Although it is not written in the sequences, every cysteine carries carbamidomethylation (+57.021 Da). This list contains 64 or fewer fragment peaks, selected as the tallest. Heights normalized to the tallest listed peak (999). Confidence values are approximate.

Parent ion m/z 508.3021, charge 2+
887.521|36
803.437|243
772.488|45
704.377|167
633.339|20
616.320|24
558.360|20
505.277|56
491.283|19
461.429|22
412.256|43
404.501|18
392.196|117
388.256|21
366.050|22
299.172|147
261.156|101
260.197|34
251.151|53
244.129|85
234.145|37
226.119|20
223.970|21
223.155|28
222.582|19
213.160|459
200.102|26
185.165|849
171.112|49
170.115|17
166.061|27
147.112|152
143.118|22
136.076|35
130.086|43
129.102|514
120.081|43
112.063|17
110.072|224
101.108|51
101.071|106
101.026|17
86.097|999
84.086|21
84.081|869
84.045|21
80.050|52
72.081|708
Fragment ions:
y1 147.11
y2 261.16
y3 392.20
y4 505.28
y5 633.34
y6 704.38
y7 803.44
b2 213.16
y1-18 129.10
y1-17 130.09
y2-17 244.13
a2 185.17
internal-VA-28 143.12
internal-VA 171.11
internal-AQ 200.10
internal-VAQ 299.17
internal-LVAQ 412.26
imm(V) 72.08
imm(Q-17) 84.05
imm(K-17) 84.08
imm(L/I) 86.10
imm(Q) 101.07
imm(K) 101.11
Candidates:
#1 VLVAQLMNK (prob. 99%)
Modified residues: none | Theoretical neutral mass: 1014.5896 Da | Error: +0.1 ppm | Explained intensity: 87% | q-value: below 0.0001 | Protein match: Phosphoribosylformylglycinamidine cyclo-ligase (purM, A0A060HQ82) | Location: 73-81 | Organism: Nitrososphaera viennensis | Neutral mass: 1014.590 Da | Order not fixed by the main ion series: V1-L2

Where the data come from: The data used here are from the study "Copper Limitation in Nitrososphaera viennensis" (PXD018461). Organism of origin: Nitrososphaera viennensis EN76. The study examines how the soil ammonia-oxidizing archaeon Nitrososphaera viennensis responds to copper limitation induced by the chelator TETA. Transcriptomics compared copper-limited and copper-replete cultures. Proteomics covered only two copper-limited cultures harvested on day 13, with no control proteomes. Conditions of this sample: strain: EN76; material: cells; treatment: copper limitation (TETA chelator); time: 13 days; extract: TRIzol protein extract. The digestion used trypsin. What were the spectra measured on? Q Exactive Plus. The peak lists were processed by MaxQuant, which moves fragments of known charge to their 1+ m/z.